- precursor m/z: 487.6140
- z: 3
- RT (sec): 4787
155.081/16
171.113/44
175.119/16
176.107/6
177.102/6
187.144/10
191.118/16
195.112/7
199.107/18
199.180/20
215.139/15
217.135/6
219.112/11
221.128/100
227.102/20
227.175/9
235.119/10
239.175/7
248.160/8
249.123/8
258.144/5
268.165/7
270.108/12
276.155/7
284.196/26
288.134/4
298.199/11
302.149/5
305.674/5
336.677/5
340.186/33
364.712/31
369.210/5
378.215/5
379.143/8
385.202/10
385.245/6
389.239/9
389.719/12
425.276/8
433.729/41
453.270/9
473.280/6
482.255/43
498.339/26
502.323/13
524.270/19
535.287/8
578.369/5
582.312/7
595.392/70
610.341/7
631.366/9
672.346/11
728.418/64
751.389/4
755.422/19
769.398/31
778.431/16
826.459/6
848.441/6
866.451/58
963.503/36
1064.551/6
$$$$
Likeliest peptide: LGLITPPPHTWTK, probability 0.99
Elemental formula: C70H109N17O17
Explained intensity: 34%
Bond coverage: 9 of 12
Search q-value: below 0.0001
Species: Ruegeria pomeroyi
Residues the ladder does not order: L1-G2, T10-W11, T12-K13
Marked peaks: [(248.16, "y2"), (535.29, "y4"), (672.35, "y5"), (336.68, "y5 2+"), (769.40, "y6"), (385.20, "y6 2+"), (866.45, "y7"), (433.73, "y7 2+"), (963.50, "y8"), (482.26, "y8 2+"), (1064.55, "y9"), (171.11, "b2"), (284.20, "b3"), (751.39, "y6-H2O"), (848.44, "y7-H2O"), (524.27, "y9-NH3 2+"), (385.25, "int GLIT"), (425.28, "int LITP")]

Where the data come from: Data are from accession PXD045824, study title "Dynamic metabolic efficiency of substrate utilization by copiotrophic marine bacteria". Species in the dataset: Alteromonas macleodii and Ruegeria pomeroyi DSS-3. Sample conditions: strain: DSS-3; material: cells; medium: glucose + acetate. Enzyme used for proteolysis: trypsin. These spectra were measured on Orbitrap Fusion.